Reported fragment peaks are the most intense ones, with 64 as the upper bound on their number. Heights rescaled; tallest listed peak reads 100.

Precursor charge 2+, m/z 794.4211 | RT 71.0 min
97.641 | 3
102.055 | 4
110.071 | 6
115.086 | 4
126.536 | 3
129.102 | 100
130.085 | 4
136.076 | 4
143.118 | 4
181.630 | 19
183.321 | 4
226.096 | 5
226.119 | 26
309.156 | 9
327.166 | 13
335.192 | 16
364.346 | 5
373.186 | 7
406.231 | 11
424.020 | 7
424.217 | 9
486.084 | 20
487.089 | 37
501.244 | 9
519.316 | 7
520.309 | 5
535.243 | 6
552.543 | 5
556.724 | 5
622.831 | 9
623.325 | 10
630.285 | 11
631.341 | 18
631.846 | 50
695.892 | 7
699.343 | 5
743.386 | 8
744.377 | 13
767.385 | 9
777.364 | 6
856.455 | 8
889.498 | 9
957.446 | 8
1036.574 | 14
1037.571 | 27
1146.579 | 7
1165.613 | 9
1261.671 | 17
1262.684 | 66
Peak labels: {"335.192": "y3", "406.231": "y4", "519.316": "y5", "889.498": "y8", "1036.574": "y9", "1261.671": "y11", "631.341": "y11^2+", "327.166": "b3", "424.217": "b4", "699.343": "b6", "129.102": "y1-H2O", "130.085": "y1-NH3", "622.831": "y11-NH3^2+", "309.156": "b3-H2O", "535.243": "b5-NH3", "373.186": "int. PQF", "501.244": "int. PQFQ", "630.285": "int. PQFQE", "102.055": "immonium E"}
Potential peptides: {"TN(-nh3)KPQFQEIIASTK": "fair"}

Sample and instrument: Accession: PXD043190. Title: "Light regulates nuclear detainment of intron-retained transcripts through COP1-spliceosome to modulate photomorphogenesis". Origin (species): Arabidopsis thaliana. Conditions of this sample: genotype: DCS3 overexpression (HA tag); treatment: immunoprecipitation bait DCS3 (HA tag). The protein sample was treated with trypsin for digestion. For these measurements the instrument was Orbitrap Fusion and fragmentation was done by HCD.